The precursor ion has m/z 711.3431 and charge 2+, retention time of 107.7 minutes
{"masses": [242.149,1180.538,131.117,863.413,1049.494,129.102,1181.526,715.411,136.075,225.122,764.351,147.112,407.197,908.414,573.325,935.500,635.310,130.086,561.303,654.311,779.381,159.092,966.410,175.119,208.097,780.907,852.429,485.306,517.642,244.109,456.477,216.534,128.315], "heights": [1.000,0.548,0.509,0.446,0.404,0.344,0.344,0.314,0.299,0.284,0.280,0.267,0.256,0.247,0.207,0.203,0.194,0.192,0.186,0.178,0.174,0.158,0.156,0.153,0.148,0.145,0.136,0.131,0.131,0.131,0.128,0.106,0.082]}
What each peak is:
ion	m/z
b(2)+	242.149
y(9)+	1180.538
y(7)+	863.413
y(8)+	1049.494
y(1)-H2O+	129.102
b(2)-NH3+	225.122
y(6)+	764.351
y(1)+	147.112
y(3)+	407.197
y(5)+	635.310
y(1)-NH3+	130.086
imm(W)	159.092
Call: LQMWVEEVMEK - 99%
Calculated monoisotopic mass: 1420.6731 Da | Precursor error: -1.0 ppm | Matched intensity: 52% | Bonds covered: 7 of 10 | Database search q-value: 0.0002 | Organism: Homo sapiens | Observed mass: 1420.672 Da | Order not shown by the fragments: L1-Q2, E7-V8, M9-E10

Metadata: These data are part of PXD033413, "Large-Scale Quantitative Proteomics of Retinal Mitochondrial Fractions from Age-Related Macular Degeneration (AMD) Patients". The origin of the sample is Homo sapiens. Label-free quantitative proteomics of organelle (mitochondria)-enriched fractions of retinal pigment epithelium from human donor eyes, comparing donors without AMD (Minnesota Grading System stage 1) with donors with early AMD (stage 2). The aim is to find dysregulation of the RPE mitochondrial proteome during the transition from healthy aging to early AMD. The sample: material: retinal pigment epithelium, organelle-enriched fraction; clinical group: early AMD (Minnesota Grading System stage 2). The proteins underwent trypsin digestion. Instrument = Orbitrap Fusion Lumos.